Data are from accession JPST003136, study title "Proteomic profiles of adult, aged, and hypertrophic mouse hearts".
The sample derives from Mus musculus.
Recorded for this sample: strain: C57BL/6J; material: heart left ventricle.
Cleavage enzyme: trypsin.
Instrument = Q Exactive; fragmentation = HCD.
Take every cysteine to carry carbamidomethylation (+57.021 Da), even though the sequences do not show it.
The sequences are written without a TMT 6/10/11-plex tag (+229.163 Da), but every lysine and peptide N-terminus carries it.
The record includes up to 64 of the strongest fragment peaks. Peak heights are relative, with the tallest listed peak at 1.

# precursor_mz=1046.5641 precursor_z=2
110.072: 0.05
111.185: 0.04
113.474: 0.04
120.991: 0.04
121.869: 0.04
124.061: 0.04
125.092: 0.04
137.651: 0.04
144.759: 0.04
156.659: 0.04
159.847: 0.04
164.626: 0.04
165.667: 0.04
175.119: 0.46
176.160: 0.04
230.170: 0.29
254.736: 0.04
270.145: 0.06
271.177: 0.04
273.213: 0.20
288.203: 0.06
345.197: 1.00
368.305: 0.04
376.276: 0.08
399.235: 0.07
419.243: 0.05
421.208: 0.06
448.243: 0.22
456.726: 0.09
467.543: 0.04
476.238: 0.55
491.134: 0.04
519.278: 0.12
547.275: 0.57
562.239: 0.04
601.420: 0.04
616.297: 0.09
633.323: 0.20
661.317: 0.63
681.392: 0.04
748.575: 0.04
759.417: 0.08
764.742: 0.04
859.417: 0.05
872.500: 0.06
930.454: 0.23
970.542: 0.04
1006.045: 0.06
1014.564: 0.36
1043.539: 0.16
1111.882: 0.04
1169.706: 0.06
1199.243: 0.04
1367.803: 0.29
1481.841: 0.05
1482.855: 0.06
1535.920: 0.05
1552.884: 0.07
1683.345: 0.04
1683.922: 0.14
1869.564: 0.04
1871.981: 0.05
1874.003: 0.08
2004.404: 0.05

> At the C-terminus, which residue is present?
Arginine, R.

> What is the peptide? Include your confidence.
DMANPTALLLSAVM[+15.9949]MLR (very likely, 95%)

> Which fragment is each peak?
175.119: y1; 230.170: whole tag; 270.145: int. PTA; 271.177: y2-NH3; 288.203: y2; 345.197: b1; 419.243: y3; 448.243: a2; 476.238: b2; 519.278: a3; 547.275: b3; 633.323: a4; 661.317: b4; 759.417: y7-CH4SO; 859.417: b6; 872.500: y8-CH4SO; 930.454: b7; 1014.564: precursor-CH4SO^2+; 1043.539: b8; 1169.706: y11-CH4SO; 1367.803: y13-CH4SO; 1481.841: y14-CH4SO; 1482.855: y14-CH4SO isotope; 1552.884: y15-CH4SO; 1683.922: y16-CH4SO

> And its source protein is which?
Isocitrate dehydrogenase [NAD] subunit alpha, mitochondrial (Idh3a, Q9D6R2), residues 300 to 316.

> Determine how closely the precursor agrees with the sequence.
Calculated m/z: 1046.5619; error: +2.1 ppm.